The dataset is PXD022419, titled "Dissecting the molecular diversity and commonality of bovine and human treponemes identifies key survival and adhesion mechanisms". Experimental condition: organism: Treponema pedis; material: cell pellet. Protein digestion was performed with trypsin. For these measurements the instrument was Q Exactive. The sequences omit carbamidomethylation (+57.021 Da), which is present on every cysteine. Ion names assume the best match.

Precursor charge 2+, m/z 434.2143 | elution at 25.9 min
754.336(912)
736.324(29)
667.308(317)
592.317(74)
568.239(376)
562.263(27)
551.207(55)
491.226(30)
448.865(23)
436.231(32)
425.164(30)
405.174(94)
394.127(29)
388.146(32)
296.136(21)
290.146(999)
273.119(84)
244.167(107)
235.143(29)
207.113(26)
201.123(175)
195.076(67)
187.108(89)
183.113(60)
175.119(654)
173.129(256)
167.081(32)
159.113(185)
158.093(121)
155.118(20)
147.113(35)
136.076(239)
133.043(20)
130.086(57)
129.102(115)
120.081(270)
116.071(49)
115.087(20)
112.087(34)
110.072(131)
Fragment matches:
m/z 175.119: y(1)+
m/z 290.146: y(2)+
m/z 405.174: y(3)+
m/z 568.239: y(4)+
m/z 667.308: y(5)+
m/z 754.336: y(6)+
m/z 201.123: b(2)+
m/z 158.093: y(1)-NH3+
m/z 273.119: y(2)-NH3+
m/z 388.146: y(3)-NH3+
m/z 551.207: y(4)-NH3+
m/z 736.324: y(6)-H2O+
m/z 183.113: b(2)-H2O+
m/z 173.129: a(2)+
m/z 159.113: int SV-CO
m/z 187.108: int SV
m/z 394.127: int YDD
m/z 112.087: imm R-NH3
m/z 136.076: imm Y
Candidate: ISVYDDR
Conf.: 99%
Also possible: none close
Precursor error: +0.7 ppm; Explained intensity: 80%; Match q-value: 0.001; Neutral mass: 866.414 Da; Order not fixed by the main ion series: none